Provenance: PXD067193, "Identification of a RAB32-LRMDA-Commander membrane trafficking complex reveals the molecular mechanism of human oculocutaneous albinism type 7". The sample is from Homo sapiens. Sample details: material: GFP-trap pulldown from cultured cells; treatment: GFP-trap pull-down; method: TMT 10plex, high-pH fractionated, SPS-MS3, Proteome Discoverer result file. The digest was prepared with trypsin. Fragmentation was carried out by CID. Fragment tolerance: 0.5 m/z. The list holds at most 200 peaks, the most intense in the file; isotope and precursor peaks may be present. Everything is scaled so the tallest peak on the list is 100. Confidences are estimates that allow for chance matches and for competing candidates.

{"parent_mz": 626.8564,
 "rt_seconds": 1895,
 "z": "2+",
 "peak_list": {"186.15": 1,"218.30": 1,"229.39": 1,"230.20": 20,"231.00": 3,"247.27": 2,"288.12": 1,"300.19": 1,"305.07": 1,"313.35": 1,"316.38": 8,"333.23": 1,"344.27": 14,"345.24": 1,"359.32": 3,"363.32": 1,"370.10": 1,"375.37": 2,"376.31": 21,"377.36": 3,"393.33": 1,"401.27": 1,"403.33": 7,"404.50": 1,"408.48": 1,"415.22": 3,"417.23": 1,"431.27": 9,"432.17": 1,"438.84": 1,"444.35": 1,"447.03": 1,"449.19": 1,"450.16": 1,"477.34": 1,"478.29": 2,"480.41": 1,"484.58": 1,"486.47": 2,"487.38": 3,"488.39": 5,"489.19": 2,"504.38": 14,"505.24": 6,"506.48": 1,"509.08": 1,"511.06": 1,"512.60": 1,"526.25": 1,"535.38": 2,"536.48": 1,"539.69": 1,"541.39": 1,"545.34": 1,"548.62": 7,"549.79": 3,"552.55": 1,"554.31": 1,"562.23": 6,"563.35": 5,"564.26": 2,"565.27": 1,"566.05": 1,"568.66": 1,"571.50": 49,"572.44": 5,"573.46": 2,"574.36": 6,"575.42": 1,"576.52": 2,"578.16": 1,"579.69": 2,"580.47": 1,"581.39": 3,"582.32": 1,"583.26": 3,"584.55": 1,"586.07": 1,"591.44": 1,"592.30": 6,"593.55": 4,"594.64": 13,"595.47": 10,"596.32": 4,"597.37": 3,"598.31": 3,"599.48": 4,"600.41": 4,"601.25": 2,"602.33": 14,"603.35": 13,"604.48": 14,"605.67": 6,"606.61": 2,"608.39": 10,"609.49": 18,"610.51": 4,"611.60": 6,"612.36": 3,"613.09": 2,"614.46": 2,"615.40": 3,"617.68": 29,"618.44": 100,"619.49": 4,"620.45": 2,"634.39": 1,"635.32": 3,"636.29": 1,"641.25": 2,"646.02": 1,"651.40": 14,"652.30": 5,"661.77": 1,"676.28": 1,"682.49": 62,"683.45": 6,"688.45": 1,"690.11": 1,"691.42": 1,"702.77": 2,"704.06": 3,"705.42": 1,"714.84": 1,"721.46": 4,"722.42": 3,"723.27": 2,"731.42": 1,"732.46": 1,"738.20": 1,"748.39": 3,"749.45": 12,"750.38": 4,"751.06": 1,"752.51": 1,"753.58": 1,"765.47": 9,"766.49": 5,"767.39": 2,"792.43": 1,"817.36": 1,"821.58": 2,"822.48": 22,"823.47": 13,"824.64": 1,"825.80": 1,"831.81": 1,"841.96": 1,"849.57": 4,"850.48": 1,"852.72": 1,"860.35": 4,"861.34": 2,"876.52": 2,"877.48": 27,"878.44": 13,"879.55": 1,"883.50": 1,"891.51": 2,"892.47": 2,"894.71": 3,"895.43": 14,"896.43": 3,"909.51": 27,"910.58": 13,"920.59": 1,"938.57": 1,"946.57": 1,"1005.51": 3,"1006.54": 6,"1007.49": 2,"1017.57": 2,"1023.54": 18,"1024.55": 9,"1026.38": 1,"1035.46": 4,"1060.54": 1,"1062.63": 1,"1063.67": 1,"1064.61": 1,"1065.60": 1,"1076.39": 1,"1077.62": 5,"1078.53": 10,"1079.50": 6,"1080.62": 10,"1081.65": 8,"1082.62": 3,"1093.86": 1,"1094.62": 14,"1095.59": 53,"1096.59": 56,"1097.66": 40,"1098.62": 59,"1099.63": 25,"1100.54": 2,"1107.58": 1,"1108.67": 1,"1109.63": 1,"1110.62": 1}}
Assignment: [+229.1629]-NSGNFQK[+229.1629], 0.99
Mass error: +0.4 ppm; Intensity explained: 25%; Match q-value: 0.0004; Taxon: Homo sapiens; Observed mass: 1251.698 Da; Order not fixed by the main ion series: none
Fragment assignments:
- y1, 376.31
- y2, 504.38
- y3, 651.40
- y4, 765.47
- y5, 822.48
- y6, 909.51
- b1, 344.27
- b2, 431.27
- b3, 488.39
- b4, 602.33
- b5, 749.45
- b6, 877.48
- y1-17, 359.32
- y2-17, 487.38
- b6-17, 860.35
- a2, 403.33
- a4, 574.36
- precursor-18^2, 617.68
- y1 iso1, 377.36
- b2 iso1, 432.17
- b3 iso1, 489.19
- y2 iso1, 505.24
- y3 iso1, 652.30
- b5 iso1, 750.38
- y4 iso1, 766.49
- y5 iso1, 823.47
- b6-17 iso1, 861.34
- b6 iso1, 878.44
- y6 iso1, 910.58